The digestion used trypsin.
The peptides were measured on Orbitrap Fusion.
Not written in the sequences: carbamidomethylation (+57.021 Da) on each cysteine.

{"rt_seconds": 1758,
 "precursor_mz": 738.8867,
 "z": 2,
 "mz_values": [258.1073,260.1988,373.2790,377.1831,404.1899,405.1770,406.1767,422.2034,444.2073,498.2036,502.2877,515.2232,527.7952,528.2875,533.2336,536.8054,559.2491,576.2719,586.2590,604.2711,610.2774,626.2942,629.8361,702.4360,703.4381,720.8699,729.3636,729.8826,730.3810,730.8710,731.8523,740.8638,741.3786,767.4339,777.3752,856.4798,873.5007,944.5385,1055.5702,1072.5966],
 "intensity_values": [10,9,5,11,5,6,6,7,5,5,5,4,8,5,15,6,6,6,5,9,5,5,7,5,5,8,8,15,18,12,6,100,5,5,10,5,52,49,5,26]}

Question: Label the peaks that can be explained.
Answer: y2 at 260.1988, y3 at 373.2790, y6 at 702.4360, y8 at 873.5007, y9 at 944.5385, y10 at 1072.5966, y10++ at 536.8054, b3 at 258.1073, b4 at 405.1770, b5 at 533.2336, b6 at 604.2711, y8-NH3 at 856.4798, y10-NH3 at 1055.5702, y10-H2O++ at 527.7952, y10-NH3++ at 528.2875, y12-H2O++ at 629.8361, b5-H2O at 515.2232, b6-H2O at 586.2590, a4 at 377.1831, a6 at 576.2719, parent-H2O++ at 729.8826, parent-NH3++ at 730.3810, int(GFQA) at 404.1899, int(NTEV) at 444.2073

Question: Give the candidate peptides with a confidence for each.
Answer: AEGFQAGNTEVILK
Assignment confidence: 99%

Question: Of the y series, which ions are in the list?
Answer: y2, y3, y6, y8, y9 and y10.